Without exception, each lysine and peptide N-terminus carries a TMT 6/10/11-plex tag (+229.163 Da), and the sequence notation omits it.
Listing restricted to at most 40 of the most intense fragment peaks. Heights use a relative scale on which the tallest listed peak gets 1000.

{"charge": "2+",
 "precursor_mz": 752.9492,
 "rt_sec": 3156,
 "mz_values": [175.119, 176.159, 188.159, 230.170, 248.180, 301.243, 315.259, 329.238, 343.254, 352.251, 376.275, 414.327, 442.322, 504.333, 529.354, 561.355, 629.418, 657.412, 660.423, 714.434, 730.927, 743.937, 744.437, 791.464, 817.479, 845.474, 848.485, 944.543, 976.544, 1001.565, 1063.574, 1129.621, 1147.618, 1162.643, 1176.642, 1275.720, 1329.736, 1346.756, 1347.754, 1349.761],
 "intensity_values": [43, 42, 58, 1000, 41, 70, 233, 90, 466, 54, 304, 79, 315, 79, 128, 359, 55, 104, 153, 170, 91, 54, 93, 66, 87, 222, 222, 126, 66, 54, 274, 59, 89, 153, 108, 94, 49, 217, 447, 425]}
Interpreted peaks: tag ion at 230.170 | a1 at 315.259 | b1 at 343.254 | y1 at 376.275 | a2 at 414.327 | b2 at 442.322 | y2 at 504.333 | b3 at 529.354 | y3 at 561.355 | a4 at 629.418 | b4 at 657.412 | y4 at 660.423 | b5 at 714.434 | p-18^2 at 743.937 | p-17^2 at 744.437 | y5 at 791.464 | a6 at 817.479 | b6 at 845.474 | y6 at 848.485 | b7 at 944.543 | y7 at 976.544 | b8 at 1001.565 | y8 at 1063.574 | b9 at 1129.621 | y9 at 1162.643
Proposed sequence: LVSQGMVGQK (confident, 99%)
Modifications: only the fixed ones
Elemental formula: C60[13C]8H119N15[15N]2O18S
Bond coverage: 9 of 9
Protein: RuvB-like helicase 2 (rept, Q9V3K3)
Neutral mass: 1503.884 Da
Order not shown by the fragments: none

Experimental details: The biological material was derived from Drosophila melanogaster. Enzyme used for proteolysis: trypsin. Acquisition details: instrument Orbitrap Fusion, fragmentation HCD.